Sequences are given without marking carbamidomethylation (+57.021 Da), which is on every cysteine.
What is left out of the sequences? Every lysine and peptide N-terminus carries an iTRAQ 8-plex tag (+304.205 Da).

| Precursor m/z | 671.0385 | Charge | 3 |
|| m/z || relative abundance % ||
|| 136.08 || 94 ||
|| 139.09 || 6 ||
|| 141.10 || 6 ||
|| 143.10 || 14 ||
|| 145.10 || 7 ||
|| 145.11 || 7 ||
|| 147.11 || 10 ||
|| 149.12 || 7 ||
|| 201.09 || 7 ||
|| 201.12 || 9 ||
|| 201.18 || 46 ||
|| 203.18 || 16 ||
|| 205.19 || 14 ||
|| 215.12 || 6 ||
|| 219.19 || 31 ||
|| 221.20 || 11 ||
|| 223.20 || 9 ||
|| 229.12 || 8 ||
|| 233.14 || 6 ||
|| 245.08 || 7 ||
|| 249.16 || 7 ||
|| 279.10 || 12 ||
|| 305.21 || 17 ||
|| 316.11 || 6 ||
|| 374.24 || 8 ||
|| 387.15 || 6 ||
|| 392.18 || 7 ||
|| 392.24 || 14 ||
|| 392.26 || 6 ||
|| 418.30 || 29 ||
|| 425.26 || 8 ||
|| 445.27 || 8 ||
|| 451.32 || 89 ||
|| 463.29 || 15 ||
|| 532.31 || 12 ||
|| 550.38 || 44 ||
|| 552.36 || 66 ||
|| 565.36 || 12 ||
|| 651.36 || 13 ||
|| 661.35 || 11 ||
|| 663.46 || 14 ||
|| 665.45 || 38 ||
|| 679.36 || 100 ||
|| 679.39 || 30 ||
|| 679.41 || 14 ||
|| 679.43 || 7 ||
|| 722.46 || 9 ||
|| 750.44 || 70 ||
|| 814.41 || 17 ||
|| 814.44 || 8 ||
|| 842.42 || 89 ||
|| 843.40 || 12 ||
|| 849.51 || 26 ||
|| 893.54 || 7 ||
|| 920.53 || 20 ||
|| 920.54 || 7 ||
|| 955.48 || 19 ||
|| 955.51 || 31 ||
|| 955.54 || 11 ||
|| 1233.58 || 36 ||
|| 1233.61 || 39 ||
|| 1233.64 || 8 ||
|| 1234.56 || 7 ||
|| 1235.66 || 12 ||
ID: SASEYLYDILTK
Estimated confidence: 99%
Modified residues: only the fixed ones; Formula: C78[13C]14H147N19[15N]2O28; Theoretical neutral mass: 2010.1135 Da; Measured neutral mass: 2010.094 Da
Fragment matches:
m/z 679.36: b4+
m/z 136.08: Imm-Y
m/z 451.32: y1+
m/z 842.42: b5+
m/z 552.36: y2+
m/z 665.45: y3+
m/z 1233.58: b8+
m/z 955.51: b6+
m/z 305.21: intact tag
m/z 463.29: b2+
m/z 392.24: b1+
m/z 651.36: a4+
m/z 532.31: b3-H2O+
m/z 661.35: b4-H2O+
m/z 445.27: b2-H2O+
m/z 392.18: int(LYD)

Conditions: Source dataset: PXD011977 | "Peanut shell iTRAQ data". The sample is from Arachis hypogaea. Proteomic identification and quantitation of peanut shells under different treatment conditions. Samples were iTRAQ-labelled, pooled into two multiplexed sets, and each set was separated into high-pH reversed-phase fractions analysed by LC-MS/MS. Experimental condition: run type: fraction series; material: shell; extract: high-pH reversed-phase peptide fraction; itraq channels: mixed treatment conditions. Enzyme: trypsin. Run on TripleTOF 5600.